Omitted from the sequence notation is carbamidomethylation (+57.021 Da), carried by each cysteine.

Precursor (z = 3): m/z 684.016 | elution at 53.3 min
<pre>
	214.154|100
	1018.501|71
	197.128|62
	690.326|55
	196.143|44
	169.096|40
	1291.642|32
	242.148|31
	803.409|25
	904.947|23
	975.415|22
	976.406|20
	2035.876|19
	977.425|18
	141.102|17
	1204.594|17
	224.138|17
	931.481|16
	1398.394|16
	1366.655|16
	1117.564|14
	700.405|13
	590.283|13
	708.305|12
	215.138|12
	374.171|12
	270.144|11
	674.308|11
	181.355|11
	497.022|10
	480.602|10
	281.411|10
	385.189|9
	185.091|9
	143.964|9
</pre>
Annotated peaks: y5 690.326 | y6 +I 803.409 | y7 +Q 931.481 | y8 +S 1018.501 | y9 +V 1117.564 | y10 +S 1204.594 | y11 +S 1291.642 | y16++ 904.947 | b2 +QL 242.148 | b2-H2O 224.138 | a2 214.154 | internal PA-CO 141.102 | internal PA 169.096 | internal IT-H2O 197.128 | internal IT 215.138 | internal PAT 270.144
Likeliest peptide: QLPATTFSSVSQITHYNR (prob. 0.90)
Mods: none; Elemental formula: C90H140N26O29; Calculated mass: 2049.0280 Da; Intensity explained: 66%; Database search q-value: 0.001; Measured neutral mass: 2049.026 Da; Stretches of unproven order: Q1-L2, P3-F7, T14-R18

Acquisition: Species of origin: Paramecium tetraurelia. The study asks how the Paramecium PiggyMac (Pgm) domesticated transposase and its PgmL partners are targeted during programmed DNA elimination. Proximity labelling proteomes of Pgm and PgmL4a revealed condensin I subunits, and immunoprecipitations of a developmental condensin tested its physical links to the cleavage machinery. Enzyme: trypsin. Instrument used: timsTOF Pro 2.